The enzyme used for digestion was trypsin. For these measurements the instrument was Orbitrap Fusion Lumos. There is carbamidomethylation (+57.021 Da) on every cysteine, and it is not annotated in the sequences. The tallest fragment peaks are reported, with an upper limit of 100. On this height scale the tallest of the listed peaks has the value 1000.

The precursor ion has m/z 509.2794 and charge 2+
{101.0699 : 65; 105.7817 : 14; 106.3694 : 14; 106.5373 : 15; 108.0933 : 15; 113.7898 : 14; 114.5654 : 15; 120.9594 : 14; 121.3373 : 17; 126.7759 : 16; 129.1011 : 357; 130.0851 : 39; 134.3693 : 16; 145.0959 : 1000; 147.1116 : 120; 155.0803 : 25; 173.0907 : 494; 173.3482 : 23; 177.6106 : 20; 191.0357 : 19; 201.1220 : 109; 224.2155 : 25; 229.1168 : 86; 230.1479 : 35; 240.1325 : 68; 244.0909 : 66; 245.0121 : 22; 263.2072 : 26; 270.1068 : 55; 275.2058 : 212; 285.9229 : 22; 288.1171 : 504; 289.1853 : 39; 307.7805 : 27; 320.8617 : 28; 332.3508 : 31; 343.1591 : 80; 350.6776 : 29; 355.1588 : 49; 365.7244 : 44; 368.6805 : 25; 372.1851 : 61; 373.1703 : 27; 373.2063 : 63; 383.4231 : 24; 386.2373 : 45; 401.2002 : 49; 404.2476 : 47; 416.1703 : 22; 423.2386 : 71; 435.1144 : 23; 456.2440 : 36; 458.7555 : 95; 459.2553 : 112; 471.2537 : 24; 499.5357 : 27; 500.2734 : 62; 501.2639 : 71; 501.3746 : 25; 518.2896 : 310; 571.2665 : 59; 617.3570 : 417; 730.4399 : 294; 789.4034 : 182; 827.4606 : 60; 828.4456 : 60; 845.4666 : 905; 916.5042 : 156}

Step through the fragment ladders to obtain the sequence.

The 2+ precursor at m/z 509.2794 corresponds to a neutral mass of 1016.544 Da.

y ladder as read from the C-terminus, with water plus a proton (19.018) as the base:
y1 147.1116: +128.0938 = K
y2 275.2058: +128.0942 = K
y3 404.2476: +129.0418 = E
y4 518.2896: +114.0420 = N
y5 617.3570: +99.0674 = V
y6 730.4399: +113.0829 = L/I
y7 845.4666: +115.0267 = D
y8 916.5042: +71.0376 = A
Difference between MH+ and the last y ion: 101.05 = T

With a proton (1.007) as the starting point, the b ladder from the N-terminus reads:
b2 173.0907: +172.0834 = a gap consistent with A + T
b3 288.1171: +115.0264 = D
b4 401.2002: +113.0831 = L/I
b5 500.2734: +99.0732 = V

matched_peptide = TADLVNEKK; calculated_mass = 1016.550 Da. Caveat: nothing in these steps tells L from I.

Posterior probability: 0.99
Peak labels: y1-H2O at 129.10; y1-NH3 at 130.09; a2 at 145.10; y1 at 147.11; b2-H2O at 155.08; b2 at 173.09; int DL-CO at 201.12; int DL at 229.12; int NE at 244.09; b3-H2O at 270.11; y2 at 275.21; b3 at 288.12; int VNE at 343.16; y6++ at 365.72; int NEK at 372.19; a4 at 373.21; y3-H2O at 386.24; b4 at 401.20; y3 at 404.25; y7++ at 423.24; int LVNE at 456.24; y8++ at 458.76; int VNEK at 471.25; b5 at 500.27; y4-NH3 at 501.26; y4 at 518.29; y5 at 617.36; y6 at 730.44; y7-H2O at 827.46; y7-NH3 at 828.45; y7 at 845.47; y8 at 916.50